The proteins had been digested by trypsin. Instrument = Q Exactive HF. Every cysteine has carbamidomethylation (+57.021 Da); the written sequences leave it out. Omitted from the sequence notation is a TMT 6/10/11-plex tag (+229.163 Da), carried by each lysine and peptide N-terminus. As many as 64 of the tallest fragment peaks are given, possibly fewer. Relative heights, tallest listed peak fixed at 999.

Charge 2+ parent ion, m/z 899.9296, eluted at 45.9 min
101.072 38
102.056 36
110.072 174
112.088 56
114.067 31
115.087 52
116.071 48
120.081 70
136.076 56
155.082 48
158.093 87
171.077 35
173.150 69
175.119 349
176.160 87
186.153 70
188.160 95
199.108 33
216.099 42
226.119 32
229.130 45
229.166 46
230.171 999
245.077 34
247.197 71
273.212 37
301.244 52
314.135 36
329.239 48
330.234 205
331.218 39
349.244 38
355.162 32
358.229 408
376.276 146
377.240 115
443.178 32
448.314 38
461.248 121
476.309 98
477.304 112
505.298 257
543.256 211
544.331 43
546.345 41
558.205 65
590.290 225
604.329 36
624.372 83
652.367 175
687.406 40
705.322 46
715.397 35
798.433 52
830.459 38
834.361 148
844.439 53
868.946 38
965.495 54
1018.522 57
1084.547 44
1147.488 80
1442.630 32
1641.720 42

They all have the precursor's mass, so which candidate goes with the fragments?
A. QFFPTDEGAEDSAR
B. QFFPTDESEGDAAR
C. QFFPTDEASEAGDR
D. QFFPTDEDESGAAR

Candidate D. Matched b and y ion counts: 8 for A, 8 for B, 8 for C and 10 for D.

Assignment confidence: 99%
Peak identities: immonium Q (101.072), immonium E (102.056), immonium R-17 (112.088), immonium F (120.081), y_1-17 (158.093), y_1 (175.119), int(PT) (199.108), int(SGA) (216.099), y_2-17 (229.130), tag ion (230.171), int(DE) (245.077), int(PTD) (314.135), a_1 (330.234), b_1 (358.229), int(PTDE) (443.178), y_5 (461.248), a_2 (477.304), b_2 (505.298), int(PTDED) (558.205), y_6 (590.290), a_3 (624.372), b_3 (652.367), y_7 (705.322), y_8 (834.361), b_6 (965.495), y_11 (1147.488)